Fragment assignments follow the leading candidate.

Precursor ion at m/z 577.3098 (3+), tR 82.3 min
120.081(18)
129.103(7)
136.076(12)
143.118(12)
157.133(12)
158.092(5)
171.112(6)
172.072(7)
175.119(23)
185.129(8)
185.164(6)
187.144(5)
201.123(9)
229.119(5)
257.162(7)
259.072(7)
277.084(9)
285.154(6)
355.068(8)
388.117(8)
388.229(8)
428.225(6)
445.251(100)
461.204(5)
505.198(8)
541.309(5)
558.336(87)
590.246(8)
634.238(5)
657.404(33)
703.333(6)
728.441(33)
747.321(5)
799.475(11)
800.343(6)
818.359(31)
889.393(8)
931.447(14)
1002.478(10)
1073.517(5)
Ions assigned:
* 175.12 = y1 +R
* 388.23 = y3 +NV
* 445.25 = y4 +G
* 558.34 = y5 +L
* 657.40 = y6 +V
* 728.44 = y7 +A
* 799.48 = y8 +A
* 185.13 = b2 +AI
* 461.20 = b4 +EM[+15.9949]
* 590.25 = b5 +E
* 703.33 = b6 +L
* 818.36 = b7 +D
* 931.45 = b8 +L
* 1002.48 = b9 +A
* 1073.52 = b10 +A
* 158.09 = y1-NH3
* 257.16 = y2-NH3
* 428.23 = y4-NH3
* 541.31 = y5-NH3
* 800.34 = b7-H2O
* 157.13 = a2
* 143.12 = int(AV-CO)
* 171.11 = int(AV)
* 172.07 = int(GN)
* 201.12 = int(LD-CO)
* 229.12 = int(LD)
* 259.07 = int(EM[+15.9949]-H2O)
* 277.08 = int(EM[+15.9949])
* 285.15 = int(LGN)
* 505.20 = int(M[+15.9949]ELD)
Call: AIEM[+15.9949]ELDLAAVLGNVR
Estimated confidence: 0.99
Other candidates: none in contention
Theoretical neutral mass: 1728.9080 Da; Mass error: -0.3 ppm; Share of listed intensity explained: 86%; Species: Dreissena polymorpha; Order taken from the database: A1-I2, E3-M4, N14-V15

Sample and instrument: The sample was sourced from Dreissena polymorpha. The proteins were cleaved with trypsin. The instrument was Q Exactive.